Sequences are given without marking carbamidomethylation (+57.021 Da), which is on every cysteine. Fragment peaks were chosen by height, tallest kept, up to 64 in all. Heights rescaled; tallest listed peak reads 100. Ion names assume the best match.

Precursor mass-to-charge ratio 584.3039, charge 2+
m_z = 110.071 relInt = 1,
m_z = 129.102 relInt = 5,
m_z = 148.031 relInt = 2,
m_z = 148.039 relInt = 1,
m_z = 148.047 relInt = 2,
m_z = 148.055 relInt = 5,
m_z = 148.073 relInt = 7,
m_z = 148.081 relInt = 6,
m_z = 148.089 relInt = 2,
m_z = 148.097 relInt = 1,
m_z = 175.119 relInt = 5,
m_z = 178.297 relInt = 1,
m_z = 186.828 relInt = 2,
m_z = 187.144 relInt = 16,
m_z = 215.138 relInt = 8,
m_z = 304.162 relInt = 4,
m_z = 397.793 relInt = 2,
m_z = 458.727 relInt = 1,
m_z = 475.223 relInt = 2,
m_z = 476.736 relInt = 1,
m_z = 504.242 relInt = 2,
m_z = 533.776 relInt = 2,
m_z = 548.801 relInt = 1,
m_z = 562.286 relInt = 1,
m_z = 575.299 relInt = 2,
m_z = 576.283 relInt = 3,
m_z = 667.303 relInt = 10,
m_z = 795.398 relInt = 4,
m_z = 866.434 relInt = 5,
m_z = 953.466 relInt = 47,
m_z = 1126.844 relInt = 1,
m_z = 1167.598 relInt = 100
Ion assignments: 175.119 = y1, 187.144 = a2, 215.138 = b2, 304.162 = y2, 504.242 = y4, 533.776 = y9++, 575.299 = precursor-H2O++, 667.303 = y5, 795.398 = y6, 866.434 = y7, 953.466 = y8, 1167.598 = precursor
Ranking:
  TISAKYAEER [99%]
Modifications: none
Explained intensity: 81%
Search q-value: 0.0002
Taxon: Homo sapiens

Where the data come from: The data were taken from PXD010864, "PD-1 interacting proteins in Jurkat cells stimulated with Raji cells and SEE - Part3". The sample material stems from Homo sapiens. The proteins had been digested by trypsin. Instrument: Orbitrap Fusion Lumos. Peaks come from MaxQuant's processed lists, in which most multiply charged fragments are given as 1+.